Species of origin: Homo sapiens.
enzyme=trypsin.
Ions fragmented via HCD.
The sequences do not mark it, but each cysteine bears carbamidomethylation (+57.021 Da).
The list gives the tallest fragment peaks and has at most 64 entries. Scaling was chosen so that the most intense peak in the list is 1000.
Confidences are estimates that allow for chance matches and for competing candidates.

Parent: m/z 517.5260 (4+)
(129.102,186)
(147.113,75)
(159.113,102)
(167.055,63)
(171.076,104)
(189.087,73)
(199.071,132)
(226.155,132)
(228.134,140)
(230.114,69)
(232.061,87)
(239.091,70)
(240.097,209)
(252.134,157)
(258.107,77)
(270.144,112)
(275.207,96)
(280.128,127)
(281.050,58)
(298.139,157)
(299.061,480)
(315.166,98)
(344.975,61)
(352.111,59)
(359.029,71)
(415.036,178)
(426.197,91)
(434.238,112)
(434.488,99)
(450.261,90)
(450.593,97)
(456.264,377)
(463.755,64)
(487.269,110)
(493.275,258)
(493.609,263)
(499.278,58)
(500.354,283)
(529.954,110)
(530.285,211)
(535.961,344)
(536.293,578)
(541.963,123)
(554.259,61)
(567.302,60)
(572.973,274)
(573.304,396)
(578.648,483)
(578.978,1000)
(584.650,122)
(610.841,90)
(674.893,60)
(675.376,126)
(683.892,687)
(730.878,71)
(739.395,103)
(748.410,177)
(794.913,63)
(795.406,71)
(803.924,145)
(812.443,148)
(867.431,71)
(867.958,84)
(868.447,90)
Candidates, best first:
* ESVQQEPEREQVQPKKK (90%)
Modified residues: none | Elemental formula: C87H147N27O31 | Bonds covered: 7 of 16 | Protein match: Ubiquitin-conjugating enzyme E2 E2 (UBE2E2, Q96LR5) | Neutral mass: 2066.075 Da
Annotation:
(129.102,186) [y(1)-18]
(147.113,75) [y(1)]
(159.113,102) [?]
(167.055,63) [?]
(171.076,104) [?]
(189.087,73) [a(2)]
(199.071,132) [b(2)-18]
(226.155,132) [?]
(228.134,140) [?]
(230.114,69) [?]
(232.061,87) [?]
(239.091,70) [?]
(240.097,209) [?]
(252.134,157) [?]
(258.107,77) [?]
(270.144,112) [?]
(275.207,96) [y(2)]
(280.128,127) [?]
(281.050,58) [?]
(298.139,157) [b(3)-18]
(299.061,480) [?]
(315.166,98) [int. SVQ]
(344.975,61) [?]
(352.111,59) [?]
(359.029,71) [?]
(415.036,178) [?]
(426.197,91) [b(4)-18]
(434.238,112) [?]
(434.488,99) [?]
(450.261,90) [?]
(450.593,97) [?]
(456.264,377) [y(11)^3]
(463.755,64) [?]
(487.269,110) [?]
(493.275,258) [?]
(493.609,263) [?]
(499.278,58) [y(12)^3]
(500.354,283) [y(4)]
(529.954,110) [?]
(530.285,211) [?]
(535.961,344) [?]
(536.293,578) [?]
(541.963,123) [y(13)^3]
(554.259,61) [b(5)-18]
(567.302,60) [?]
(572.973,274) [?]
(573.304,396) [?]
(578.648,483) [?]
(578.978,1000) [?]
(584.650,122) [y(14)^3]
(610.841,90) [?]
(674.893,60) [y(11)-18^2]
(675.376,126) [y(11)-17^2]
(683.892,687) [y(11)^2]
(730.878,71) [?]
(739.395,103) [?]
(748.410,177) [y(12)^2]
(794.913,63) [?]
(795.406,71) [?]
(803.924,145) [y(13)-17^2]
(812.443,148) [y(13)^2]
(867.431,71) [?]
(867.958,84) [y(14)-17^2]
(868.447,90) [?]